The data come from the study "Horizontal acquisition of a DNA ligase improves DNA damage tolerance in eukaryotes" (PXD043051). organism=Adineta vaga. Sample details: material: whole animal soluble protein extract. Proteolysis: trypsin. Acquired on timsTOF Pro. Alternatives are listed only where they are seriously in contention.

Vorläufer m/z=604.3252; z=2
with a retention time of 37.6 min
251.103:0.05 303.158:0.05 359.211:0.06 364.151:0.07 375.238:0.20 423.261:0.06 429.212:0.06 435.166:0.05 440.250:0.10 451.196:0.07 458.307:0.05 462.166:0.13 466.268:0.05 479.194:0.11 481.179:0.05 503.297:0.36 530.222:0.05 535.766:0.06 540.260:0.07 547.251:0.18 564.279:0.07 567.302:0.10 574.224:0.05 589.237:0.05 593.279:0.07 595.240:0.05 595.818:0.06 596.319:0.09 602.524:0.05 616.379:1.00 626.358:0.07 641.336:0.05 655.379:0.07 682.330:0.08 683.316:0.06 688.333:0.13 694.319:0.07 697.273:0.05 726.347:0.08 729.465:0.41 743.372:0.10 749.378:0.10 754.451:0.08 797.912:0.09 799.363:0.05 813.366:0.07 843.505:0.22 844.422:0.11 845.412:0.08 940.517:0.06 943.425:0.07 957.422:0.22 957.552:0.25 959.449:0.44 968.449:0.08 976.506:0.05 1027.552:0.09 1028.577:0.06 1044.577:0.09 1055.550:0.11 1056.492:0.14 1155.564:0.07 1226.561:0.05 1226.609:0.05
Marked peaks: 616.379 y_5, 729.465 y_6, 503.297 y_4, 957.552 y_8, 843.505 y_7, 375.238 y_3, 688.333 b_6-NH3, 462.166 b_4-NH3, 479.194 b_4, 1044.577 y_9, 1027.552 y_9-NH3, 451.196 a_4, 429.212 SNNI internal, 595.818 parent-NH3^2+, 940.517 y_8-NH3, 251.103 b_2
Interpretation: YSNNILQVTR, high, 99%
Modified residues: none
Molecular formula: C52H86N16O17
Monoisotopic mass: 1206.6357 Da
Precursor mass error: +0.1 ppm
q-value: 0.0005
Likely also present: SKPSIAAVVGSMDAHPSR (3+, m/z 603.98): 567.302 y_5, 655.379 b_7, 682.330 y_6, 754.451 b_8, 813.366 y_7, 957.422 y_9, 1056.492 y_10, 1155.564 y_11